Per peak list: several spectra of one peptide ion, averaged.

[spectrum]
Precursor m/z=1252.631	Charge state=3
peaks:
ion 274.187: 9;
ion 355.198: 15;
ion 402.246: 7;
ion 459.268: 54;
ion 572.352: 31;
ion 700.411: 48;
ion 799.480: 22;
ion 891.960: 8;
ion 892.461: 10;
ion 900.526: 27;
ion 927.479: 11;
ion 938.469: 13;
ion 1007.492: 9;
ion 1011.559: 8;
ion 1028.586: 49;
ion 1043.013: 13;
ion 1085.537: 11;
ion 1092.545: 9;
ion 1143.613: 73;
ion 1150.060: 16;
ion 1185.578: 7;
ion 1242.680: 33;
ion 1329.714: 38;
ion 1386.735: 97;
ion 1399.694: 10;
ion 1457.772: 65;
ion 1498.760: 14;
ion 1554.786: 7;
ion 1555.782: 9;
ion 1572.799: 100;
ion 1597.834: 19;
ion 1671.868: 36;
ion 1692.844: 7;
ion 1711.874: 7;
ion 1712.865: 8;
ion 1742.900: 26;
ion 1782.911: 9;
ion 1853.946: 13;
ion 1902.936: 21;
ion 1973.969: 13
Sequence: ATTVNGGTVHFKGEVVNAAC[Carbamidomethyl]AVDAGSVDQTVQLGQVR
Est. probability: 99%
Formula: C158H259N49O55S | Theoretical neutral mass: 3754.8697 Da | Intensity explained: 99% | Protein: Type-1 fimbrial protein, A chain (fimA, P04128) | Residues: 25-61
Assigned peaks:
  274.187 y2
  355.198 b4-H2O
  402.246 y3
  459.268 y4
  572.352 y5
  700.411 y6
  799.480 y7
  891.960 b18²⁺
  892.461 b18²⁺ isotope
  900.526 y8
  927.479 b19²⁺
  938.469 b10
  1007.492 b20²⁺
  1011.559 y9-NH3
  1028.586 y9
  1043.013 b21²⁺
  1085.537 b11
  1092.545 b22²⁺
  1143.613 y10
  1150.060 b23²⁺
  1185.578 b24²⁺
  1242.680 y11
  1329.714 y12
  1386.735 y13
  1399.694 b14
  1457.772 y14
  1498.760 b15
  1554.786 y15-H2O
  1555.782 y15-NH3
  1572.799 y15
  1597.834 b16
  1671.868 y16
  1711.874 b17
  1712.865 b17 isotope
  1742.900 y17
  1782.911 b18
  1853.946 b19
  1902.936 y18
  1973.969 y19

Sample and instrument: The sample was taken from Escherichia coli. Fragmentation by HCD.